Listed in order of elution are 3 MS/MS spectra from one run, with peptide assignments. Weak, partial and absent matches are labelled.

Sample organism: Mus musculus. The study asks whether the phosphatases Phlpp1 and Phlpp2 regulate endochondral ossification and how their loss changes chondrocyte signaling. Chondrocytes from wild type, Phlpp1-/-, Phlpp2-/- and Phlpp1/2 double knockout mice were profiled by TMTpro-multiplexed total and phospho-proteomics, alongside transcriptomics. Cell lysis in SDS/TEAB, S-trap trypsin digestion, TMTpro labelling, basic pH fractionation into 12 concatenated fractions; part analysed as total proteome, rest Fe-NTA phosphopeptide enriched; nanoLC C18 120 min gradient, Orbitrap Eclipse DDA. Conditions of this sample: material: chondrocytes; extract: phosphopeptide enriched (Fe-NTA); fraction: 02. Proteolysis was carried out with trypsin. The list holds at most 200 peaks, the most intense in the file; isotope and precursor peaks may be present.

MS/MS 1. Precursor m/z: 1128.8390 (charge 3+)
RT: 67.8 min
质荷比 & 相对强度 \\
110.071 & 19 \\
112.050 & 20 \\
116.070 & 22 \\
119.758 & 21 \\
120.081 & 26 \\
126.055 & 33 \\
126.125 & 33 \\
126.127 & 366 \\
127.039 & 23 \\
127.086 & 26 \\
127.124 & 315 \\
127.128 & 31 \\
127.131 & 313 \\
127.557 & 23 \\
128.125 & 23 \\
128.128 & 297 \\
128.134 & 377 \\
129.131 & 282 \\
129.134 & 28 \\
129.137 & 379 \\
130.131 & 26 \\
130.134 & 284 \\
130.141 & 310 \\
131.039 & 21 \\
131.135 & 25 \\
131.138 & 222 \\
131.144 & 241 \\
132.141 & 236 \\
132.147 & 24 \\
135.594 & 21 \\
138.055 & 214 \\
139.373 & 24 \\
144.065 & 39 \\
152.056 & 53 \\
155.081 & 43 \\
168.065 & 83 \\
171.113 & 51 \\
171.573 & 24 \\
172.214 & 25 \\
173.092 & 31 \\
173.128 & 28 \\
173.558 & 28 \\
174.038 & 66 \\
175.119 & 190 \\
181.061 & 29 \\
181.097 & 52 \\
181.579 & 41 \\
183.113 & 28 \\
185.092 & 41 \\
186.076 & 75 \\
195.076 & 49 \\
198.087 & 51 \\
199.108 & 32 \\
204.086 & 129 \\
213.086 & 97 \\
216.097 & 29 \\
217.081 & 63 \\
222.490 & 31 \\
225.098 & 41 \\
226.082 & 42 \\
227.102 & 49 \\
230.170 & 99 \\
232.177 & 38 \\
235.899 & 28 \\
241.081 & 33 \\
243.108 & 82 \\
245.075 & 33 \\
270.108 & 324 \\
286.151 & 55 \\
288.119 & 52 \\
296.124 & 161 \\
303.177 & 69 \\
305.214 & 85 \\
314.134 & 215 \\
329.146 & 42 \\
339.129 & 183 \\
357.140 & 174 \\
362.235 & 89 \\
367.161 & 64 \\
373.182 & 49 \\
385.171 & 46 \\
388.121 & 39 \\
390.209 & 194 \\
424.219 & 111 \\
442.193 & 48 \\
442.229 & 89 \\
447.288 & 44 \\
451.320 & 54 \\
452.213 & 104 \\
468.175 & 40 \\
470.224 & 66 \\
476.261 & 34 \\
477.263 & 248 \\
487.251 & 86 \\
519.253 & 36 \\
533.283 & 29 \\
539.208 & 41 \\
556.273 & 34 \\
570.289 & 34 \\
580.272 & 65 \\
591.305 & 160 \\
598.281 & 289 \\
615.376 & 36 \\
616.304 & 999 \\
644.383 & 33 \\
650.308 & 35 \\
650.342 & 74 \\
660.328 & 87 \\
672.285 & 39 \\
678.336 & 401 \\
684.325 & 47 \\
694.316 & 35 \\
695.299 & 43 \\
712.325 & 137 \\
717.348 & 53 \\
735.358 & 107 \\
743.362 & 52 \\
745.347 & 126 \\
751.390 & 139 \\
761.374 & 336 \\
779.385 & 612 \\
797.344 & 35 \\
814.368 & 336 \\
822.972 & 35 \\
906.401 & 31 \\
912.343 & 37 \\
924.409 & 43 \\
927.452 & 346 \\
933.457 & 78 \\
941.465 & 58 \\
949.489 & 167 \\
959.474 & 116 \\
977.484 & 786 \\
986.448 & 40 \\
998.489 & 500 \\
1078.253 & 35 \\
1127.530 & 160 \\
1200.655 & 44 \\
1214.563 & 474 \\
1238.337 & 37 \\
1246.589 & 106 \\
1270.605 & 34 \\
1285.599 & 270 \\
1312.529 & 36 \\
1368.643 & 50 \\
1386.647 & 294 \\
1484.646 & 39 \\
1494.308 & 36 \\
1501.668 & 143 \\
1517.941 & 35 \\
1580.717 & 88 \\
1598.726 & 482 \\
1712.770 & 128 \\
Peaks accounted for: 175.119 is y1 +R | 303.177 is y2 +Q | 390.209 is y3 +S | 519.253 is y4 +E | 616.304 is y5 +P | 745.347 is y6 +E | 912.343 is y7 +S(ph) | 1312.529 is y11 | 362.235 is b1 +(tmtpro)-G | 477.263 is b2 +D | 591.305 is b4 +GG | 678.336 is b5 +S | 779.385 is b6 +T | 977.484 is b8 +PT | 1246.589 is b11 +PGD | 286.151 is y2-NH3 | 814.368 is y7-H3PO4 | 927.452 is y8-H3PO4 | 998.489 is y9-H3PO4 | 1214.563 is y11-H3PO4 | 1285.599 is y12-H3PO4 | 1386.647 is y13-H3PO4 | 1501.668 is y14-H3PO4 | 1598.726 is y15-H3PO4 | 1712.770 is y16-H3PO4 | 660.328 is b5-H2O | 761.374 is b6-H2O | 959.474 is b8-H2O | 650.342 is a5 | 751.390 is a6 | 949.489 is a8 | 127.086 is int(PG-CO) | 155.081 is int(PG) | 171.113 is int(TP-CO) | 173.092 is int(TA) | 181.097 is int(TP-H2O) | 185.092 is int(PD-CO) | 198.087 is int(SQ-H2O) | 199.108 is int(TP) | 213.086 is int(PD) | 216.097 is int(SQ) | 217.081 is int(DT) | 227.102 is int(EP) | 243.108 is int(QN) | 270.108 is int(PGD) | 288.119 is int(DTA) | 296.124 is int(PDT-H2O) | 314.134 is int(PDT) | 357.140 is int(PGDS) | 385.171 is int(PDTA) | 442.193 is int(PESQ) | 470.224 is int(PGDSL) | 598.281 is int(PGDSLQ) | 305.214 is cleaved tag | 126.125 is reporter | 126.127 is reporter | 127.124 is reporter | 127.128 is reporter | 127.131 is reporter | 128.125 is reporter | 128.128 is reporter | 128.134 is reporter | 129.131 is reporter | 129.134 is reporter | 129.137 is reporter | 130.131 is reporter | 130.134 is reporter | 130.141 is reporter | 131.135 is reporter | 131.138 is reporter | 131.144 is reporter | 132.141 is reporter | 132.147 is reporter
Leading candidate: (tmtpro)-GDGGSTPTPGDSLQNPDTASEALS(ph)EPESQR (firm)
Modified residues: a TMTpro tag on the N-terminus and phosphorylation on S24
Chemical formula: C128[13C]7H216N37[15N]2O60P
Explained intensity: 77%
Residues the ladder does not order: P7-T8, P9-D11, S12-A19, S20-L23

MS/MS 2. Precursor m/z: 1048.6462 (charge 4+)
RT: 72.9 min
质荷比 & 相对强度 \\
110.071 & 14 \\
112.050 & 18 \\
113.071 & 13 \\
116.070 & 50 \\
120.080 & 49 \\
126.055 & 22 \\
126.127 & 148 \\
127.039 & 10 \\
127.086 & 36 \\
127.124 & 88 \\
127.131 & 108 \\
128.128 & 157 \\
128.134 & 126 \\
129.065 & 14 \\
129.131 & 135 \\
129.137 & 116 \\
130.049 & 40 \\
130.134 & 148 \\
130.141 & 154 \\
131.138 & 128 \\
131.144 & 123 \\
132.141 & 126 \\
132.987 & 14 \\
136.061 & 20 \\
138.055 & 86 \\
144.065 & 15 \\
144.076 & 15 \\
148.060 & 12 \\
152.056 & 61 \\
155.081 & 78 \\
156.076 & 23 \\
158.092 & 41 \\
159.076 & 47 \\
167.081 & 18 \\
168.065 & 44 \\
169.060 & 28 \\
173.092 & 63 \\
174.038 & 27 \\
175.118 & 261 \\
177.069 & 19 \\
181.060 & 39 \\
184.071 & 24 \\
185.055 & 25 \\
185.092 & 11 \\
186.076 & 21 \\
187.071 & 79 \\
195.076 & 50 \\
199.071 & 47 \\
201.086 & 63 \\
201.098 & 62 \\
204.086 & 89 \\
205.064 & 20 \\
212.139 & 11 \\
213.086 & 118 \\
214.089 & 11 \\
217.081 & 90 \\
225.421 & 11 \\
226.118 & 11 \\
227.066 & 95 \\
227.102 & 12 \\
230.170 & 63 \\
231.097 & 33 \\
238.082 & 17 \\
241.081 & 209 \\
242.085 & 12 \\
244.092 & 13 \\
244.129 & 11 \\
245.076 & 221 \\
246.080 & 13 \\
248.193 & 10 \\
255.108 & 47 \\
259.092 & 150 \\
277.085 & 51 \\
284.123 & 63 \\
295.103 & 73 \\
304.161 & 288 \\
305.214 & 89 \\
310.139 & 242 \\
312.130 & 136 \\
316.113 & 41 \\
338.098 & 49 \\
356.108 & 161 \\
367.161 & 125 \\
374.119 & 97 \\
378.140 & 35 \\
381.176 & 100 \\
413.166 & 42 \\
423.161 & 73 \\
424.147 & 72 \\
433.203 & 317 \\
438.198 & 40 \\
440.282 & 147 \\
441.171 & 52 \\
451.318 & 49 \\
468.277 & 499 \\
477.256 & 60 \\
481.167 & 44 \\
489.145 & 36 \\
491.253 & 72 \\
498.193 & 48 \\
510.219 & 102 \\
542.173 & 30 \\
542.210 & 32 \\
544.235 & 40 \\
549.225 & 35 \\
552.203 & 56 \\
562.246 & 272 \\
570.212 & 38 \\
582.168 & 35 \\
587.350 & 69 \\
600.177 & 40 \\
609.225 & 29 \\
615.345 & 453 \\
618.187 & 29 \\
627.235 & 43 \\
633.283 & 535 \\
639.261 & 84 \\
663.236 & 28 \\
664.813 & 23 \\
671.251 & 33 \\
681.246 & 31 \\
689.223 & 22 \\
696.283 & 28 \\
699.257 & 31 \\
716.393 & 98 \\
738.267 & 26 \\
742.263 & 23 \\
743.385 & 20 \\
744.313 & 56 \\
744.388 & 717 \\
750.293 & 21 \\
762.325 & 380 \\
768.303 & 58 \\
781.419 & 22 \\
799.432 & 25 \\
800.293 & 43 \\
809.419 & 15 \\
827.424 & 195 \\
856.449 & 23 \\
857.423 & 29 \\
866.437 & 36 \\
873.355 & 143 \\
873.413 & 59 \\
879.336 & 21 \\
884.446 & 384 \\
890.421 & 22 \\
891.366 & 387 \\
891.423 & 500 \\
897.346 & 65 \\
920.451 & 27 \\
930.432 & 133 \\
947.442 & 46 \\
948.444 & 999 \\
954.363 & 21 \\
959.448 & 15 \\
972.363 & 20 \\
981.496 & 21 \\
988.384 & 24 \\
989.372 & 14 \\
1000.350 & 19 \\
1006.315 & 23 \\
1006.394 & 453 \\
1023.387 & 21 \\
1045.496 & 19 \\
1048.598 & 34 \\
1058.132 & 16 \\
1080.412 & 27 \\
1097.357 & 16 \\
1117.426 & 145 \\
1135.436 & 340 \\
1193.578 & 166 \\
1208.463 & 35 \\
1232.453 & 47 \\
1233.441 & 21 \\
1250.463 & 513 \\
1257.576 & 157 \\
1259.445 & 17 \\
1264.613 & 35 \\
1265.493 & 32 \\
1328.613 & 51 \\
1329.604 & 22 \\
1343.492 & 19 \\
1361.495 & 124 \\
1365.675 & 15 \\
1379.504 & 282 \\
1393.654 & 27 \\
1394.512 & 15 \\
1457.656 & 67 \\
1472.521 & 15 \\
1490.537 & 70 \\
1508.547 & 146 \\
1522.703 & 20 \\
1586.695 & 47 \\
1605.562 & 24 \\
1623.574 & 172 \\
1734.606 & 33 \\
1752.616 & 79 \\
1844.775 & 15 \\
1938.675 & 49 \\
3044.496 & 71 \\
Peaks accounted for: 175.118 is y1 +R | 304.161 is y2 +E | 433.203 is y3 +E | 562.246 is y4 +E | 633.283 is y5 +A | 762.325 is y6 +E | 891.366 is y7 +E | 1006.394 is y8 +D | 1135.436 is y9 +E | 1250.463 is y10 +D | 1379.504 is y11 +E | 1508.547 is y12 +E | 1623.574 is y13 +D | 1752.616 is y14 +E | 1938.675 is y16 +GE | 468.277 is b1 +(tmtpro)-Y | 615.345 is b2 +F | 744.388 is b3 +E | 891.423 is b4 +M(ox) | 948.444 is b5 +G | 1045.496 is b6 +P | 1257.576 is b8 +PD | 1328.613 is b9 +A | 1457.656 is b10 +E | 1586.695 is b11 +E | 1844.775 is b13 +EE | 158.092 is y1-NH3 | 544.235 is y4-H2O | 744.313 is y6-H2O | 873.355 is y7-H2O | 988.384 is y8-H2O | 989.372 is y8-NH3 | 1117.426 is y9-H2O | 1232.453 is y10-H2O | 1233.441 is y10-NH3 | 1361.495 is y11-H2O | 681.246 is y11-H2O++ | 1490.537 is y12-H2O | 1605.562 is y13-H2O | 1734.606 is y14-H2O | 827.424 is b4-CH4SO | 873.413 is b4-H2O | 884.446 is b5-CH4SO | 930.432 is b5-H2O | 981.496 is b6-CH4SO | 1193.578 is b8-CH4SO | 1264.613 is b9-CH4SO | 1393.654 is b10-CH4SO | 1522.703 is b11-CH4SO | 440.282 is a1 | 587.350 is a2 | 716.393 is a3 | 920.451 is a5 | 127.086 is int(GP-CO) | 155.081 is int(GP) | 159.076 is int(DA-CO) | 173.092 is int(AE-CO) | 177.069 is int(M(ox)G-CO) | 185.092 is int(PD-CO) | 187.071 is int(DA) | 201.086 is int(AE) | 205.064 is int(M(ox)G) | 213.086 is int(PD) | 217.081 is int(ED-CO) | 227.066 is int(ED-H2O) | 231.097 is int(EE-CO) | 241.081 is int(EE-H2O) | 245.076 is int(ED) | 259.092 is int(EE) | 277.085 is int(EM(ox)) | 284.123 is int(PDA) | 310.139 is int(PPD) | 316.113 is int(DAE) | 356.108 is int(EED-H2O) | 367.161 is int(GPPD) | 374.119 is int(EED) | 381.176 is int(PPDA) | 413.166 is int(PDAE) | 489.145 is int(DEED) | 510.219 is int(PPDAE) | 542.210 is int(PDAEE) | 639.261 is int(PPDAEE) | 671.251 is int(PDAEEE) | 120.080 is F immonium | 305.214 is cleaved tag | 126.127 is reporter | 127.124 is reporter | 127.131 is reporter | 128.128 is reporter | 128.134 is reporter | 129.131 is reporter | 129.137 is reporter | 130.134 is reporter | 130.141 is reporter | 131.138 is reporter | 131.144 is reporter | 132.141 is reporter | 214.089 is int(PD) isotope | 242.085 is int(EE-H2O) isotope | 246.080 is int(ED) isotope
Leading candidate: (tmtpro)-YFEM(ox)GPPDAEEEEGS(ph)GQGEEDEEDEDEEAEEER (firm)
Modified residues: a TMTpro tag on the N-terminus, oxidation on M4 and phosphorylation on S15
Chemical formula: C160[13C]7H241N38[15N]2O82PS
Explained intensity: 81%
Residues the ladder does not order: P7-D8, G14-Q17, G18-E19

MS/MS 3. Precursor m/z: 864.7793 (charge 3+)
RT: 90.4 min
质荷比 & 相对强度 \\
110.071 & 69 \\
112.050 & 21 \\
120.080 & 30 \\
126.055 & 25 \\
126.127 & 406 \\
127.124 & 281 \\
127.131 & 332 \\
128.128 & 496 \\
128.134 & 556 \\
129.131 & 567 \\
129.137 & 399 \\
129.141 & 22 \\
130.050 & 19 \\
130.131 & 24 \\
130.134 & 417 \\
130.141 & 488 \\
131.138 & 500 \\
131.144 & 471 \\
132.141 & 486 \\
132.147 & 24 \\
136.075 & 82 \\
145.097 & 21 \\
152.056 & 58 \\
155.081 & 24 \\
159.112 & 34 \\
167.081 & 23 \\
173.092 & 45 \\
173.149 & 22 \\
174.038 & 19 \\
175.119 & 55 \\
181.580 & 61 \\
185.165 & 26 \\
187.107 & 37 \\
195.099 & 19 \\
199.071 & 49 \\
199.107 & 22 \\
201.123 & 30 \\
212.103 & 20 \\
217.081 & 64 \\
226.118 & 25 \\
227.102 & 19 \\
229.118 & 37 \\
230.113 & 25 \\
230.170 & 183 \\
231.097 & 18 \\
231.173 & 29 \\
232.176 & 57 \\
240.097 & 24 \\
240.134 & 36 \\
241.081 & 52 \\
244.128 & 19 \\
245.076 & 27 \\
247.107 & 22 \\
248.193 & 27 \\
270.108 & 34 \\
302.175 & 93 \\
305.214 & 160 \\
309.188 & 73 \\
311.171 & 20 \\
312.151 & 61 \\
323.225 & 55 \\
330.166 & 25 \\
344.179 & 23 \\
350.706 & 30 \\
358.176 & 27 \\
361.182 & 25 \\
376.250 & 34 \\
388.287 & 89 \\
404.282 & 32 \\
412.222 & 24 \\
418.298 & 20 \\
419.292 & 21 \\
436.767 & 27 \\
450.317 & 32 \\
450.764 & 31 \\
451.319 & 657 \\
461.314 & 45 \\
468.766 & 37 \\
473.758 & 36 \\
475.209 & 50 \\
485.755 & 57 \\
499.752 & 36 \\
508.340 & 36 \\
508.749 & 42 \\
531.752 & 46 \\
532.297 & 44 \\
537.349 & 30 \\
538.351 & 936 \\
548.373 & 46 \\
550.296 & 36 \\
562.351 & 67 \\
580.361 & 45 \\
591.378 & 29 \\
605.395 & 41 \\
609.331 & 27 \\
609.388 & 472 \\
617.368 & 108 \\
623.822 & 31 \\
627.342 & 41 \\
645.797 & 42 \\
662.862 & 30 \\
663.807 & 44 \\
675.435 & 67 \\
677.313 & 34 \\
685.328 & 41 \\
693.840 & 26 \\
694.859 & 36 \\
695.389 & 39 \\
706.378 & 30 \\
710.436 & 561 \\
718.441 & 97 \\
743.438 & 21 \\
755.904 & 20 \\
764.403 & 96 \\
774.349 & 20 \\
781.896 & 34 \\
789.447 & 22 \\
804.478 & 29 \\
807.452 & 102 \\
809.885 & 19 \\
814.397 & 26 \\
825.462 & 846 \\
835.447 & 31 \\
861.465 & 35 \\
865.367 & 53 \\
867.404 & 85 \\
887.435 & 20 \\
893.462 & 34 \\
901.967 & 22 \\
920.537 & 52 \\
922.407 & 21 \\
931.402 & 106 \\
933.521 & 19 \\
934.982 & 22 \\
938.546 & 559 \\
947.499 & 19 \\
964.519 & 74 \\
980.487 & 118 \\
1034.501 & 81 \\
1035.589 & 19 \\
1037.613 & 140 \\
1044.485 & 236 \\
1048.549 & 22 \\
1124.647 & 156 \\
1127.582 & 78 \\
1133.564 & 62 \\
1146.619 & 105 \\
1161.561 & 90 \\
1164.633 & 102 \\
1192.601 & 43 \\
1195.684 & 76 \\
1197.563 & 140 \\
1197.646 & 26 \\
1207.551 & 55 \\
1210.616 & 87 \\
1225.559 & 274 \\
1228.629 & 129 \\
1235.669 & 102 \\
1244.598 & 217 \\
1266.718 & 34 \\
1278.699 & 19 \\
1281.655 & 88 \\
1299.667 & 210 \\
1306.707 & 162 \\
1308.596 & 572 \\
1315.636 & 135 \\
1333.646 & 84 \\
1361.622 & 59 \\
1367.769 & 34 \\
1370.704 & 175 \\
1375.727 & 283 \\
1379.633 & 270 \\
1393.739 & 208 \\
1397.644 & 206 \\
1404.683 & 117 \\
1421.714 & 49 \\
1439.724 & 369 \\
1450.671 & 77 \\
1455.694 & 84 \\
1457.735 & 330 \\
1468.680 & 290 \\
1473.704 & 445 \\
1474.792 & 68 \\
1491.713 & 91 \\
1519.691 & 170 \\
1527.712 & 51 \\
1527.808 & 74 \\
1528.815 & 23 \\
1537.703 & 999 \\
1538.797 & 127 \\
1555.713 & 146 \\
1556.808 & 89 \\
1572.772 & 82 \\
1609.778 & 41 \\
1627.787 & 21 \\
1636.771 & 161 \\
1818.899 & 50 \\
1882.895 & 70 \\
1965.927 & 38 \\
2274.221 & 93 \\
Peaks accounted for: 451.319 is y1 +K(tmtpro) | 538.351 is y2 +S | 609.388 is y3 +A | 710.436 is y4 +T | 825.462 is y5 +D | 938.546 is y6 +I | 1037.613 is y7 +V | 1124.647 is y8 +S | 1195.684 is y9 +A | 1266.718 is y10 +A | 1367.769 is y11 +T | 461.314 is b1 +(tmtpro)-R | 358.176 is b3++ +SS(ph) | 475.209 is b5++ +M(ox)S | 531.752 is b6++ +L | 1225.559 is b7 +Y | 663.807 is b8++ +T | 1397.644 is b9 +A | 1468.680 is b10 +A | 1555.713 is b11 +S | 1882.895 is b14 +VID | 591.378 is y3-H2O | 807.452 is y5-H2O | 920.537 is y6-H2O | 617.368 is b3-H3PO4 | 309.188 is b3-H3PO4++ | 764.403 is b4-H3PO4 | 931.402 is b5-H2O | 964.519 is b6-H3PO4 | 1044.485 is b6-H2O | 1127.582 is b7-H3PO4 | 1161.561 is b7-CH4SO | 1207.551 is b7-H2O | 1228.629 is b8-H3PO4 | 1308.596 is b8-H2O | 1299.667 is b9-H3PO4 | 1333.646 is b9-CH4SO | 1379.633 is b9-H2O | 1370.704 is b10-H3PO4 | 1404.683 is b10-CH4SO | 1450.671 is b10-H2O | 1457.735 is b11-H3PO4 | 1491.713 is b11-CH4SO | 1537.703 is b11-H2O | 1556.808 is b12-H3PO4 | 1636.771 is b12-H2O | 835.447 is b13-H3PO4++ | 1818.899 is b14-CH4SO | 1965.927 is b15-H2O | 1197.563 is a7 | 1527.712 is a11 | 145.097 is int(TA-CO) | 155.081 is int(TA-H2O) | 159.112 is int(SV-CO) | 173.092 is int(TA) | 187.107 is int(SV) | 199.071 is int(DT-H2O) | 201.123 is int(SL) | 212.103 is int(AAS-H2O) | 217.081 is int(DT) | 226.118 is int(TAA-H2O) | 229.118 is int(ID) | 230.113 is int(AAS) | 244.128 is int(TAA) | 330.166 is int(IDT) | 136.075 is Y immonium | 305.214 is cleaved tag | 126.127 is reporter | 127.124 is reporter | 127.131 is reporter | 128.128 is reporter | 128.134 is reporter | 129.131 is reporter | 129.137 is reporter | 129.141 is reporter | 130.131 is reporter | 130.134 is reporter | 130.141 is reporter | 131.138 is reporter | 131.144 is reporter | 132.141 is reporter | 132.147 is reporter
Leading candidate: (tmtpro)-RSS(ph)M(ox)SLYTAASVIDTASK(tmtpro) (tentative) / (tmtpro)-RS(ph)SM(ox)SLYTAASVIDTASK(tmtpro) (tentative)
The doubt is over which residue is modified.